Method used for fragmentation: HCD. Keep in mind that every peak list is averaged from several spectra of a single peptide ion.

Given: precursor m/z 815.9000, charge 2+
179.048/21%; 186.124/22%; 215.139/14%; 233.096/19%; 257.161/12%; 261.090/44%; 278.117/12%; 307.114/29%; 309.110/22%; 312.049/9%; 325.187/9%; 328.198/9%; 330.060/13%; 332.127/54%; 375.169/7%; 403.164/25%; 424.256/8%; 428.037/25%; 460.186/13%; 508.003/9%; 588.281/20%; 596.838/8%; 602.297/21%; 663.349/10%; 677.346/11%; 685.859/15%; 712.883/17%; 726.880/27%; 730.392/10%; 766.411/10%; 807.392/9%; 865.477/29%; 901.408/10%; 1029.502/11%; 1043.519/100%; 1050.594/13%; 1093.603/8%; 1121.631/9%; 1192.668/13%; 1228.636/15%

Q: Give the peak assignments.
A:
ion	m/z
y1+ +C(cam)	179.048
y2+ +V	278.117
y5+ +PNL	602.297
y6+ +K	730.392
y9+ +PTD	1043.519
y11+ +GK	1228.636
y13++ +AA	685.859
b2+ +ME	261.090
b3+ +A	332.127
b4+ +A	403.164
b5+ +G	460.186
b6+ +K	588.281
b9+ +PTD	901.408
b10+ +K	1029.502
b13++ +PNL	677.346
b14++ +V	726.880
a2+	233.096
a4+	375.169
parent-NH3++	807.392
int GK	186.124
int AGK	257.161
int PNL	325.187
int AAGK	328.198
int PNLV	424.256

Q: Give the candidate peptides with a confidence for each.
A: MEAAGKPTDKPNLVC(cam) - 99%

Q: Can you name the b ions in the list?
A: b2, b3, b4, b5, b6, b9, b10, b13 and b14.

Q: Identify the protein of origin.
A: Glutamate decarboxylase alpha (gadA, P69908), residues 145 to 159 (shared; other genes: 1).

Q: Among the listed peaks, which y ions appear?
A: y1, y2, y5, y6, y9, y11 and y13.

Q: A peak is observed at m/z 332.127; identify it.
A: m/z 332.127 is assigned as b3+, that is, the first 3 residues (MEA), charge 1+.